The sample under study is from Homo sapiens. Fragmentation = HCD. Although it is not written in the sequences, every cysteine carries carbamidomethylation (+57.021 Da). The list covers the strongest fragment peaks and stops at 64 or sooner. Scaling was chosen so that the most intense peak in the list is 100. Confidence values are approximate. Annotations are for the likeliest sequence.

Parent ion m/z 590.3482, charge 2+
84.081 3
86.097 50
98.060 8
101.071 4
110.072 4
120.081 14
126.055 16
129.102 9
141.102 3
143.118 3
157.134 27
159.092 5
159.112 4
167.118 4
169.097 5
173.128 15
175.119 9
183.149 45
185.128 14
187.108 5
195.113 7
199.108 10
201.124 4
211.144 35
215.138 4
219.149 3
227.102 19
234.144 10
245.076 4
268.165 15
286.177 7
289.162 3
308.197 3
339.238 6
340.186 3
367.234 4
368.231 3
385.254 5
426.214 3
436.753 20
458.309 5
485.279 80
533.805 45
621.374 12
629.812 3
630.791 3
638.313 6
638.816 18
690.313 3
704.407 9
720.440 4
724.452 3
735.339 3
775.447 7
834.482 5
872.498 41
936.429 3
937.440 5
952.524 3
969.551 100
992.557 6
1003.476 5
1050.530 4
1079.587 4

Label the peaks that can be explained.
- y1 +R, 175.119
- y3 +PI, 385.254
- y6 +GYV, 704.407
- y7 +A, 775.447
- y8 +P, 872.498
- y8^2+, 436.753
- y9 +P, 969.551
- y9^2+, 485.279
- y10^2+ +P, 533.805
- b2 +LP, 211.144
- b3 +P, 308.197
- y3-NH3, 368.231
- y9-NH3, 952.524
- a2, 183.149
- internal PA-CO, 141.102
- internal PP-CO, 167.118
- internal PA, 169.097
- internal PP, 195.113
- imm L/I, 86.097

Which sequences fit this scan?
* LPPPAGYVPIR [99%]